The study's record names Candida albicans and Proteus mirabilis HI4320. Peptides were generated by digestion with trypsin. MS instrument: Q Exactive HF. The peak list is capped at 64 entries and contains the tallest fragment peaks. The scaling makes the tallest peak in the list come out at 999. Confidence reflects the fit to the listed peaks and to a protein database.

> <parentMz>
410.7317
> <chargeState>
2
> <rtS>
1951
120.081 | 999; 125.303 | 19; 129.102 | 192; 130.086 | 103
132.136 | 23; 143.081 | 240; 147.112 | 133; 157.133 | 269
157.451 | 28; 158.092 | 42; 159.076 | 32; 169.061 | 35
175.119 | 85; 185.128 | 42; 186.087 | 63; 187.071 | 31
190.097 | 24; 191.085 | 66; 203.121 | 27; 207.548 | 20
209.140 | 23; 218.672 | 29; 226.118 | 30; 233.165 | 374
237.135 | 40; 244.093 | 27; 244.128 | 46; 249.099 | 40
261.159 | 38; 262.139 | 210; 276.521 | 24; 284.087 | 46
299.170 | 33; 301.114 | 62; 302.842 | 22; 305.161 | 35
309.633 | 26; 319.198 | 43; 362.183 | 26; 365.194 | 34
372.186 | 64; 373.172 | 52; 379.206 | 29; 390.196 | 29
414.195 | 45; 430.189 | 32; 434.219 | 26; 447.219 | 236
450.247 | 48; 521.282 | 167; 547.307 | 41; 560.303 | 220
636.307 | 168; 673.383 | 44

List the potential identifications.
FIIGQDK
Certainty: 99%

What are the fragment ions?
immonium F = 120.08; a2 = 233.17; y4 = 447.22; y5 = 560.30; y2 = 262.14; y1-H2O = 129.10; y1 = 147.11; y1-NH3 = 130.09; y3-H2O = 372.19; internal-GQ = 186.09; internal-GQD = 301.11; y3-NH3 = 373.17; y2-H2O = 244.13; internal-IGQD = 414.20; y6 = 673.38; internal-GQ-CO = 158.09; b2 = 261.16; internal-IGQ = 299.17; y4-NH3 = 430.19; y3 = 390.20; internal-QD = 244.09

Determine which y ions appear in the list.
y1, y2, y3, y4, y5 and y6.

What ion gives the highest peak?
m/z 120.081 represents immonium F, namely the immonium ion of phenylalanine.

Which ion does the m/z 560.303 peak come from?
mz=560.303; ion=y5; description=the last 5 residues (IGQDK), charge 1+

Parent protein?
ATP-dependent protease ATPase subunit HslU (hslU, B4F171, Proteus mirabilis), residues 16 to 22.